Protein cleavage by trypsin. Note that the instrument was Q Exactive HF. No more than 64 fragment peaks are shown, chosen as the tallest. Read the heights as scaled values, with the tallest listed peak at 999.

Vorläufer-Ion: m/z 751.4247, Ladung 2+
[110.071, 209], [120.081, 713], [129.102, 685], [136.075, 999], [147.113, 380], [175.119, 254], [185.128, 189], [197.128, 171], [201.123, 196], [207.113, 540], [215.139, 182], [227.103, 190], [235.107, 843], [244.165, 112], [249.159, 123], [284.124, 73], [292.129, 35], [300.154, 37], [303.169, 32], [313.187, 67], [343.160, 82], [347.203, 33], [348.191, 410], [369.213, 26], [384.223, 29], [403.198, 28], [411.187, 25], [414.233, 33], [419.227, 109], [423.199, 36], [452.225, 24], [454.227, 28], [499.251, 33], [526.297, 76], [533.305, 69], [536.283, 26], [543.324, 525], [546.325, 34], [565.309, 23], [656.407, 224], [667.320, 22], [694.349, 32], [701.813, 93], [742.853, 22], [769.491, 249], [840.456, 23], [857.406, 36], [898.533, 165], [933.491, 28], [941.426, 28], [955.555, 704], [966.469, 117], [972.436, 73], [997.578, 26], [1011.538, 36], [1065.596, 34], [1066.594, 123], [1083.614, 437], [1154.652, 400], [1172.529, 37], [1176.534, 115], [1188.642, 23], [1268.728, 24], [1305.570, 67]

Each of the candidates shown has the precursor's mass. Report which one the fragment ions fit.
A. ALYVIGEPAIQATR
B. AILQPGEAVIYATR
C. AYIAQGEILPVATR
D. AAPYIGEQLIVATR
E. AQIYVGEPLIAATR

The answer is AYIAQGEILPVATR, option C. Matched b and y fragment ions: 5 for A, 3 for B, 12 for C, 3 for D and 3 for E.

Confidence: confident
What each peak is:
136.075: Imm-Y
175.119: y1
185.128: int. IA
197.128: int. PV
207.113: a2
235.107: b2
300.154: int. GEI
313.187: int. IAQ
347.203: y3
348.191: b3
369.213: int. PVAT
419.227: b4
526.297: y5-17
533.305: y10-18^2
543.324: y5
656.407: y6
769.491: y7
898.533: y8
955.555: y9
1065.596: y10-18
1066.594: y10-17
1083.614: y10
1154.652: y11